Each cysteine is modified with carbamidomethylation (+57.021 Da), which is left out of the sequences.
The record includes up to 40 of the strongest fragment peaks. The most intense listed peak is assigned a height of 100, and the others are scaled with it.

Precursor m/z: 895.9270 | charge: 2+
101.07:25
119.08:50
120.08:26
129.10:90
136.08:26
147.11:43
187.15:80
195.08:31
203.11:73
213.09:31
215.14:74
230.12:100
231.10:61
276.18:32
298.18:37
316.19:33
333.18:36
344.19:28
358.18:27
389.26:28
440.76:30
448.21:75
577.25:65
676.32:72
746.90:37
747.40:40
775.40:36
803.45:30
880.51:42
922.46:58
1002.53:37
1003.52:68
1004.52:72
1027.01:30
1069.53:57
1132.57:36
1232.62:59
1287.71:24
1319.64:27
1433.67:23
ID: TQQNSYFFVVEN[+0.9840]GEK
How sure: 99%
Chemical formula: C80H115N19O28 | Monoisotopic mass: 1789.8159 Da | Share of listed intensity explained: 44% | Backbone bonds with an ion: 11 of 14 | From protein: isochorismate synthase (RAK27_10685, A0AAW9JWX6) | Residues: 243-257 | Order not shown by the fragments: T1-Q2, S5-Y6, G13-E14
Peaks accounted for: b2 (230.12) | y1-H2O (129.10) | y4 (448.21) | y6 (676.32) | y5 (577.25) | y8 (922.46) | y9 (1069.53) | y1 (147.11) | y7 (775.40) | y3 (333.18) | b2-NH3 (213.09) | b3 (358.18) | y11 (1319.64) | imm F (120.08) | imm Y (136.08) | imm Q (101.07) | y12 (1433.67)

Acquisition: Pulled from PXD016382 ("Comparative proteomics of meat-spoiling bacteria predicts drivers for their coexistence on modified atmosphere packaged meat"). Sample details: material: bacterial cells; medium: meat simulation medium; time: exponential growth phase. The protein sample was treated with trypsin for digestion. Peptides were fragmented with HCD and the spectra were recorded on Q Exactive HF-X.